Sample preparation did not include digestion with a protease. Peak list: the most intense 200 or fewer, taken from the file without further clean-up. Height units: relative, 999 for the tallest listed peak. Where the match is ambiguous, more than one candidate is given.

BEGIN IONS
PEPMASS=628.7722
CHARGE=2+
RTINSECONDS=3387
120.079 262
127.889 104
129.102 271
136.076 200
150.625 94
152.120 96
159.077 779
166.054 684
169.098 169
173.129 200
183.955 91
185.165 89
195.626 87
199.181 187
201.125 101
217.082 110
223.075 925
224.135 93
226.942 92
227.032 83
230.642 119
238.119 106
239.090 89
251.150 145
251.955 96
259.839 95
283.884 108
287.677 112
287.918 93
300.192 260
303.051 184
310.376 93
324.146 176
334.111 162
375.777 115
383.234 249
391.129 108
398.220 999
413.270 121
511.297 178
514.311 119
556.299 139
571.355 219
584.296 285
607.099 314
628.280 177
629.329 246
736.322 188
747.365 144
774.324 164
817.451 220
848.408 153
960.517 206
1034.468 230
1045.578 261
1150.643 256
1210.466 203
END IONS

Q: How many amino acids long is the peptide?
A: It contains 10 residues.

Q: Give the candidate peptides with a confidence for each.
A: FLHWYTGEGM(+15.99) (0.99)

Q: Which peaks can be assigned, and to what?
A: 120.08 (immonium F) | 136.08 (immonium Y) | 159.08 (y2-CH4SO) | 166.05 (y1) | 223.08 (y2) | 334.11 (y3-H2O) | 391.13 (y4-H2O) | 398.22 (b3) | 584.30 (b4) | 747.37 (b5) | 848.41 (b6) | 1034.47 (b8)

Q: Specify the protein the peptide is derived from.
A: Tubulin beta-3 chain (TUBB3, Q13509), residues 394 to 403 (other genes whose proteins hold it: 7).

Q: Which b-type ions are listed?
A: b3, b4, b5, b6 and b8.